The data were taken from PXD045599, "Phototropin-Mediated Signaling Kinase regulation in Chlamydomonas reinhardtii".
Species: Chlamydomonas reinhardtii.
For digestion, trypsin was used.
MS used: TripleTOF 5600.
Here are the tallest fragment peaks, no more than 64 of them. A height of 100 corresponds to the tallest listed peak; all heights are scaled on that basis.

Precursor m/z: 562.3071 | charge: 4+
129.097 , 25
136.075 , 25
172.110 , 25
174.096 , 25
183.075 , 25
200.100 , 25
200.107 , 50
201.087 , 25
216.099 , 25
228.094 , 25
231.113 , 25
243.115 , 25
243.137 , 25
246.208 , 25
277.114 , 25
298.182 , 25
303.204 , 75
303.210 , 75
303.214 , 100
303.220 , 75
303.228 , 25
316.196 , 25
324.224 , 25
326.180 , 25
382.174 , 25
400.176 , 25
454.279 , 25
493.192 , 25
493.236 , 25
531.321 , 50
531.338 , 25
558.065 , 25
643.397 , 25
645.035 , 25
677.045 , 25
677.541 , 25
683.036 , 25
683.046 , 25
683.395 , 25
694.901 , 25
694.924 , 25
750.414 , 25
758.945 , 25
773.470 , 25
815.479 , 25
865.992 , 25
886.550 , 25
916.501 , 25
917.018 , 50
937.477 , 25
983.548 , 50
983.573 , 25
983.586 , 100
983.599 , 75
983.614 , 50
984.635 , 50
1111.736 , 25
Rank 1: AQNTTTLEFEKPLLELDKR (near certain, 99%)
Modified residues: none
Molecular formula: C99H164N26O33
Share of listed intensity explained: 26%
Bond coverage: 9 of 18
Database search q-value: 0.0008
Residues the ladder does not order: A1-Q2, L7-K11, L13-E15, L16-D17, K18-R19
Fragment annotation: 172.110 a2; 183.075 b2-NH3; 200.100 b2; 303.214 y2; 531.321 y4; 645.035 y16^3; 683.036 y17^3; 750.414 y12-NH3^2; 815.479 y13^2; 865.992 y14^2; 886.550 y7; 916.501 y15^2; 983.586 y8